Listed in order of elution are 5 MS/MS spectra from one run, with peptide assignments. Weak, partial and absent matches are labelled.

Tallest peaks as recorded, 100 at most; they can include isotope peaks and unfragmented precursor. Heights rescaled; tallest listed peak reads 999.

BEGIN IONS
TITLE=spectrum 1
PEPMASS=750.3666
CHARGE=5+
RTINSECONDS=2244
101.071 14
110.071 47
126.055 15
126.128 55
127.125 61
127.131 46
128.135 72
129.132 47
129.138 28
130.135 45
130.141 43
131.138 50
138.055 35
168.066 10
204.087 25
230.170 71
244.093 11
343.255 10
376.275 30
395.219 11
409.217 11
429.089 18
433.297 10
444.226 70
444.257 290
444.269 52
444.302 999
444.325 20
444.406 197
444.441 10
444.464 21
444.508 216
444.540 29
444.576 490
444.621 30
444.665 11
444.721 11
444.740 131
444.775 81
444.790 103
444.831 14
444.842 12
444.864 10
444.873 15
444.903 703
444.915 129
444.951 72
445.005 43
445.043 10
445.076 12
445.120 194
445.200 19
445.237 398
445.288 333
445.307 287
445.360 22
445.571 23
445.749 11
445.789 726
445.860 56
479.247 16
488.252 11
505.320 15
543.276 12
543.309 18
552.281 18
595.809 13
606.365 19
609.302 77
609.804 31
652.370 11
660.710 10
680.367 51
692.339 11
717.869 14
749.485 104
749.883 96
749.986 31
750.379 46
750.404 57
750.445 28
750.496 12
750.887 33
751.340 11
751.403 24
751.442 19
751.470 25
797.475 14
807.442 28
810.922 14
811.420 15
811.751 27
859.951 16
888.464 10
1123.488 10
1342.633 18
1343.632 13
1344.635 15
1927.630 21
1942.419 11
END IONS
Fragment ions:
- 376.275: y1 +K[+229.1629]
- 505.320: y2 +E
- 606.365: y3 +T
- 343.255: b1 +[+229.1629]-I
- 444.302: b2 +T
- 230.170: whole tag
- 126.128: tag reporter
- 127.125: tag reporter
- 127.131: tag reporter
- 128.135: tag reporter
- 129.132: tag reporter
- 129.138: tag reporter
- 130.135: tag reporter
- 130.141: tag reporter
- 131.138: tag reporter
Suggested sequence: [+229.1629]-ITRC[+57.0215]PMIPC[+57.0215]YISSPDEC[+57.0215]LWMDWVTEK[+229.1629] at M+2 [very low]

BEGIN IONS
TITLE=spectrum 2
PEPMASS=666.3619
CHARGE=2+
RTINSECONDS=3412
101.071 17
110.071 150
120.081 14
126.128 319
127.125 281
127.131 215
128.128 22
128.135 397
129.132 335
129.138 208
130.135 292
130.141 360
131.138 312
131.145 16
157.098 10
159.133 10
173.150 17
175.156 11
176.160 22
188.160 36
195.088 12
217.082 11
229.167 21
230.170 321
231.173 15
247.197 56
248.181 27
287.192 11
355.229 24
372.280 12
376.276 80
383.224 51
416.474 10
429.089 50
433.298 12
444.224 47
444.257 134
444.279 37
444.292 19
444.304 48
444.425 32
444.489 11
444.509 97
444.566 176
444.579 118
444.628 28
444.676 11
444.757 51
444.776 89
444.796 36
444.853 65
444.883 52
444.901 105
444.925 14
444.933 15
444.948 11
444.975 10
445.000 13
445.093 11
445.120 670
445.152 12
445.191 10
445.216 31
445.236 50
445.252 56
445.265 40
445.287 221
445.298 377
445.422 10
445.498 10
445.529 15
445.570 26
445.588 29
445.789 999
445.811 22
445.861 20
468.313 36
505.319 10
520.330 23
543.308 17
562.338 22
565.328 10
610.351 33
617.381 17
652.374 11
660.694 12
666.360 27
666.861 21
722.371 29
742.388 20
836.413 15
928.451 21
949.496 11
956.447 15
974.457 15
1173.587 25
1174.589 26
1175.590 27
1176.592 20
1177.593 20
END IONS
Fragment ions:
- 376.276: y1 +K[+229.1629]
- 505.319: y2 +E
- 562.338: y3 +G
- 722.371: y4 +C[+57.0215]
- 836.413: y5 +N
- 949.496: y6 +L
- 383.224: b1 +[+229.1629]-H[+15.9949]
- 610.351: b3 +LN
- 956.447: b6 +C[+57.0215]GE
- 355.229: a1
- 468.313: a2
- 928.451: a6
- 666.360: p 2+
- 110.071: Imm-H
- 230.170: whole tag
- 126.128: tag reporter
- 127.125: tag reporter
- 127.131: tag reporter
- 128.128: tag reporter
- 128.135: tag reporter
- 129.132: tag reporter
- 129.138: tag reporter
- 130.135: tag reporter
- 130.141: tag reporter
- 131.138: tag reporter
- 131.145: tag reporter
- 231.173: whole tag isotope
- 666.861: p 2+ isotope
Suggested sequence: [+229.1629]-H[+15.9949]LNC[+57.0215]GEK[+229.1629] [low]

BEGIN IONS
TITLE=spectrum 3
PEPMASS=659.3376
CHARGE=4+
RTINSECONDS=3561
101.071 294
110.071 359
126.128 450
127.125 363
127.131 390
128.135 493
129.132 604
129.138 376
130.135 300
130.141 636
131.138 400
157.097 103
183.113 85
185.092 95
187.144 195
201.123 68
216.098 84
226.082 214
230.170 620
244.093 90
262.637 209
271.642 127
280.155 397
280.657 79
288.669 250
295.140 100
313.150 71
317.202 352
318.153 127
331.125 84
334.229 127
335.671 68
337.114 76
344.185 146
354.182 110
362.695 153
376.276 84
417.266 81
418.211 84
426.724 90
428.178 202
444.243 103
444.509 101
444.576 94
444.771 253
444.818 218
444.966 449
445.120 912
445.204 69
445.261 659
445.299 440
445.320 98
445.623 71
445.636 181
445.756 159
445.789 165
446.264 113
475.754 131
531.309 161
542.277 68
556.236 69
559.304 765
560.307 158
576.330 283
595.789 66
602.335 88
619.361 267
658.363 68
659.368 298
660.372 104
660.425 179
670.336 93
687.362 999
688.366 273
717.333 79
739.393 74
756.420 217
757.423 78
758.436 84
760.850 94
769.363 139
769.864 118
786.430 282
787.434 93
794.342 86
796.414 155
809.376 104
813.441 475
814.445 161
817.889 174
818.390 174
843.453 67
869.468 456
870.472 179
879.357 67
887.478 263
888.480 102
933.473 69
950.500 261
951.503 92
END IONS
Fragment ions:
- 619.361: y3 +K[+229.1629]EN
- 756.420: y4 +H
- 813.441: y5 +G
- 950.500: y6 +H
- 475.754: y6 2+
- 769.363: y11 2+
- 817.889: y12 2+ +P
- 317.202: b1 +[+229.1629]-S
- 445.261: b2 +Q
- 559.304: b3 +N
- 687.362: b4 +Q
- 786.430: b5 +V
- 887.478: b6 +T
- 244.093: y2-H2O
- 602.335: y3-NH3
- 739.393: y4-NH3
- 796.414: y5-NH3
- 933.473: y6-NH3
- 595.789: y8-NH3 2+
- 717.333: y10-NH3 2+
- 760.850: y11-NH3 2+
- 809.376: y12-NH3 2+
- 542.277: b3-NH3
- 670.336: b4-NH3
- 869.468: b6-H2O
- 417.266: a2
- 531.309: a3
- 659.368: a4
- 758.436: a5
- 157.097: int(PS-CO)
- 183.113: int(VT-H2O)
- 185.092: int(PS)
- 201.123: int(VT)
- 216.098: int(SQ)
- 295.140: int(PSQ-H2O)
- 313.150: int(PSQ)
- 331.125: int(SQD)
- 428.178: int(PSQD)
- 556.236: int(PSQDQ)
- 101.071: Imm-Q
- 110.071: Imm-H
- 230.170: whole tag
- 126.128: tag reporter
- 127.125: tag reporter
- 127.131: tag reporter
- 128.135: tag reporter
- 129.132: tag reporter
- 129.138: tag reporter
- 130.135: tag reporter
- 130.141: tag reporter
- 131.138: tag reporter
- 560.307: b3 isotope
- 660.372: a4 isotope
- 688.366: b4 isotope
- 757.423: y4 isotope
- 769.864: y11 2+ isotope
- 787.434: b5 isotope
- 814.445: y5 isotope
- 818.390: y12 2+ isotope
- 870.472: b6-H2O isotope
- 888.480: b6 isotope
- 951.503: y6 isotope
Suggested sequence: [+229.1629]-SQNQVTIPSQDQEHGHK[+229.1629]EN [very high]
Theoretical neutral mass: 2633.3200 Da
Mass error: +0.5 ppm
Matched intensity: 69%
Cleavages seen: 12 of 18
Specificity: one end was not made by the enzyme
Order not fixed by the main ion series: S9-E13, K17-N19

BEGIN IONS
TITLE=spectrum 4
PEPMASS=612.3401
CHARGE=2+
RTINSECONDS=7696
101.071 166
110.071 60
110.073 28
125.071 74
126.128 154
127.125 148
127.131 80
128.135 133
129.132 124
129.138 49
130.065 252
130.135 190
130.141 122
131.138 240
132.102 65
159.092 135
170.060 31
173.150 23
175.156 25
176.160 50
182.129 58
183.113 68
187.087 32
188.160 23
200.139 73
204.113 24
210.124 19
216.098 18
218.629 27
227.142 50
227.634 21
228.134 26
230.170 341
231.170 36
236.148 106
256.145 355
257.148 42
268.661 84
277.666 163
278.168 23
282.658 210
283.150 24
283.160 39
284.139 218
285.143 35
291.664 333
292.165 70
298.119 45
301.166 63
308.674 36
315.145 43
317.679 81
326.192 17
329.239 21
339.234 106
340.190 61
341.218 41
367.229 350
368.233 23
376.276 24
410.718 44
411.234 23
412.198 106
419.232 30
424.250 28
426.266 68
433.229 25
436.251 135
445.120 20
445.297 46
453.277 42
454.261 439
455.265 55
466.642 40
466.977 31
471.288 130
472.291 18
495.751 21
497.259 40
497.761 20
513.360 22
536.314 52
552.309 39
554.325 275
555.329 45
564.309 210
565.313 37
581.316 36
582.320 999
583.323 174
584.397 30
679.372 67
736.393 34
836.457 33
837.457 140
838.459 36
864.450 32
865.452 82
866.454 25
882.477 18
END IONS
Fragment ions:
- 132.102: y1 +L
- 231.170: y2 +V
- 367.229: b1 +[+229.1629]-H
- 454.261: b2 +S
- 582.320: b3 +Q
- 679.372: b4 +P
- 340.190: b4 2+
- 865.452: b5 +W
- 433.229: b5 2+
- 497.259: b6 2+ +Q
- 341.218: y3-H2O
- 436.251: b2-H2O
- 564.309: b3-H2O
- 339.234: a1
- 426.266: a2
- 554.325: a3
- 837.457: a5
- 200.139: int(QV-CO)
- 216.098: int(SQ)
- 228.134: int(QV)
- 256.145: int(PW-CO)
- 284.139: int(PW)
- 315.145: int(WQ)
- 412.198: int(QPW)
- 101.071: Imm-Q
- 110.071: Imm-H
- 159.092: Imm-W
- 230.170: whole tag
- 126.128: tag reporter
- 127.125: tag reporter
- 127.131: tag reporter
- 128.135: tag reporter
- 129.132: tag reporter
- 129.138: tag reporter
- 130.135: tag reporter
- 130.141: tag reporter
- 131.138: tag reporter
- 257.148: int(PW-CO) isotope
- 285.143: int(PW) isotope
- 368.233: b1 isotope
- 455.265: b2 isotope
- 497.761: b6 2+ isotope
- 555.329: a3 isotope
- 565.313: b3-H2O isotope
- 583.323: b3 isotope
- 838.459: a5 isotope
- 866.454: b5 isotope
Suggested sequence: [+229.1629]-HSQPWQVL [very high]
Theoretical neutral mass: 1222.6661 Da
Mass error: -0.4 ppm
Matched intensity: 69%
Cleavages seen: 7 of 7
Specificity: one end was not made by the enzyme
Order not fixed by the main ion series: none

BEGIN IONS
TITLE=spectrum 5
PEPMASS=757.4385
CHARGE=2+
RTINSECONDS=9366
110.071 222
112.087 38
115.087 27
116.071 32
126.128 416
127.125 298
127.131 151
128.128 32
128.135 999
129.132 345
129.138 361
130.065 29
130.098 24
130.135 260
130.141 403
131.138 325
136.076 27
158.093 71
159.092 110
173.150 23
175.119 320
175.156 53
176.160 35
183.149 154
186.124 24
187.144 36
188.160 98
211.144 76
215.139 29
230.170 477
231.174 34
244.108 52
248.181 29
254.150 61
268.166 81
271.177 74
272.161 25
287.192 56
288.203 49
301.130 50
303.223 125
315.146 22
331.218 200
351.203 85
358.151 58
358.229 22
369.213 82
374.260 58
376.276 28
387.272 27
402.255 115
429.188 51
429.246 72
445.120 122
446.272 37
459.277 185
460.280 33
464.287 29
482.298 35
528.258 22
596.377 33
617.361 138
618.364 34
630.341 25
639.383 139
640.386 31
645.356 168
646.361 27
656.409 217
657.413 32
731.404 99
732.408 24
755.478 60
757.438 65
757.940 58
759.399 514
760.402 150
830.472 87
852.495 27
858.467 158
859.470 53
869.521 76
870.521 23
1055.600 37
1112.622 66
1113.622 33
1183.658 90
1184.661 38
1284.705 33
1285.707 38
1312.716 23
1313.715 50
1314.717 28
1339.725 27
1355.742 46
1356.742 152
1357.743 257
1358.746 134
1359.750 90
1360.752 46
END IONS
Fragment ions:
- 175.119: y1 +R
- 288.203: y2 +L
- 446.272: y4 +GT
- 656.409: y6 +PI
- 755.478: y7 +V
- 869.521: y8 +N
- 1055.600: y9 +W
- 1112.622: y10 +G
- 1183.658: y11 +A
- 331.218: b1 +[+229.1629]-T
- 402.255: b2 +A
- 459.277: b3 +G
- 645.356: b4 +W
- 759.399: b5 +N
- 858.467: b6 +V
- 158.093: y1-NH3
- 271.177: y2-NH3
- 429.246: y4-NH3
- 639.383: y6-NH3
- 852.495: y8-NH3
- 303.223: a1
- 374.260: a2
- 617.361: a4
- 731.404: a5
- 830.472: a6
- 757.438: p 2+
- 183.149: int(PI-CO)
- 187.144: int(TL-CO)
- 211.144: int(PI)
- 215.139: int(TL)
- 244.108: int(GW)
- 254.150: int(IGT-H2O)
- 268.166: int(PIG)
- 272.161: int(IGT)
- 301.130: int(WN)
- 315.146: int(AGW)
- 358.151: int(GWN)
- 369.213: int(PIGT)
- 429.188: int(AGWN)
- 482.298: int(PIGTL)
- 112.087: Imm-R-NH3
- 159.092: Imm-W
- 230.170: whole tag
- 126.128: tag reporter
- 127.125: tag reporter
- 127.131: tag reporter
- 128.128: tag reporter
- 128.135: tag reporter
- 129.132: tag reporter
- 129.138: tag reporter
- 130.135: tag reporter
- 130.141: tag reporter
- 131.138: tag reporter
- 231.174: whole tag isotope
- 460.280: b3 isotope
- 618.364: a4 isotope
- 640.386: y6-NH3 isotope
- 646.361: b4 isotope
- 657.413: y6 isotope
- 732.408: a5 isotope
- 757.940: p 2+ isotope
- 760.402: b5 isotope
- 859.470: b6 isotope
- 870.521: y8 isotope
- 1113.622: y10 isotope
- 1184.661: y11 isotope
Suggested sequence: [+229.1629]-TAGWNVPIGTLR [very high]
Theoretical neutral mass: 1512.8616 Da
Mass error: +0.6 ppm
Matched intensity: 82%
Cleavages seen: 9 of 11
Order not fixed by the main ion series: P7-I8, G9-T10

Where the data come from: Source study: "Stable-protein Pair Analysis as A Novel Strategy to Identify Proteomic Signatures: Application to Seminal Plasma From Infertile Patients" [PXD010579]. The sample originates from Homo sapiens. Experimental condition: material: seminal plasma. Protein digestion was performed with trypsin. Peptides were fragmented with HCD and the spectra were recorded on LTQ Orbitrap Velos.